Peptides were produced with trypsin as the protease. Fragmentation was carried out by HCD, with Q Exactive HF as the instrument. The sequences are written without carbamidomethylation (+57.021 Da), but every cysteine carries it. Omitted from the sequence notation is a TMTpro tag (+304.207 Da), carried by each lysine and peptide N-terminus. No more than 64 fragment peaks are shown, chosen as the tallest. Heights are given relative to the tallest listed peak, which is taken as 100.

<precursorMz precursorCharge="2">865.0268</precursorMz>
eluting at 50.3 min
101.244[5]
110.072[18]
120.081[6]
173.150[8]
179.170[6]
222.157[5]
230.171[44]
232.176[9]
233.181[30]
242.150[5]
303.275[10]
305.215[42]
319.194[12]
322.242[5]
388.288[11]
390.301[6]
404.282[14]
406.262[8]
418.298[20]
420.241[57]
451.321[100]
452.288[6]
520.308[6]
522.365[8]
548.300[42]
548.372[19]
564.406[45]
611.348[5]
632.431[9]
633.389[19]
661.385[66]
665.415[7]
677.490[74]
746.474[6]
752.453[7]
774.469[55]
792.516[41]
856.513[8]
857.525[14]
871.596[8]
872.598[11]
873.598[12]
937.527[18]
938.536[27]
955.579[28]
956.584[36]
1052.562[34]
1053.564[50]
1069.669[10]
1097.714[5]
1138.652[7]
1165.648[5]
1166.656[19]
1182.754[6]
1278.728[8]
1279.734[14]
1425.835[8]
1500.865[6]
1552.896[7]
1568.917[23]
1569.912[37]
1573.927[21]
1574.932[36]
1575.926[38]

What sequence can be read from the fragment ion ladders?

The 2+ precursor ion, m/z 865.0268, has neutral mass 1728.039 Da.

Here is the y series, read from the C-terminus and starting from water plus a proton (19.018):
y1 451.321: +432.303 = K(+304.21)
y2 564.406: +113.085 = L/I
y3 677.490: +113.084 = L/I
y4 792.516: +115.026 = a mass that would fit D
y5 955.579: +163.063 = Y
Subtracting the last y ion from MH+: 773.47 = an unresolved gap

With a proton (1.007) as the starting point, the b ladder from the N-terminus reads:
b1 420.241: +419.234 = D with the terminal +304.21
b2 548.300: +128.059 = Q
b3 661.385: +113.085 = L/I
b4 774.469: +113.084 = L/I
b5 937.527: +163.058 = Y
b6 1052.562: +115.035 = a mass that would fit D
b7 1165.648: +113.086 = L/I
b8 1278.728: +113.080 = L/I
Last b -> MH+ - H2O (whole peptide): 432.31 = K(+304.21)

Sequence with mass gaps: DQLLY[gap 115.035]LLK. Read L as L or I.

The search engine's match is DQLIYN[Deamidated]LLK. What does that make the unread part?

115.035 = N[Deamidated] (calculated 115.027)
Peptide mass: 1728.032 Da (calculated).

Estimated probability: 99%
Fragment annotation: 242.150 = int QL, 305.215 = tag ion, 420.241 = b1, 451.321 = y1, 520.308 = a2, 548.300 = b2, 564.406 = y2, 633.389 = a3, 661.385 = b3, 677.490 = y3, 746.474 = a4, 774.469 = b4, 792.516 = y4, 856.513 = precursor-NH3++, 937.527 = b5, 955.579 = y5, 1052.562 = b6, 1165.648 = b7, 1278.728 = b8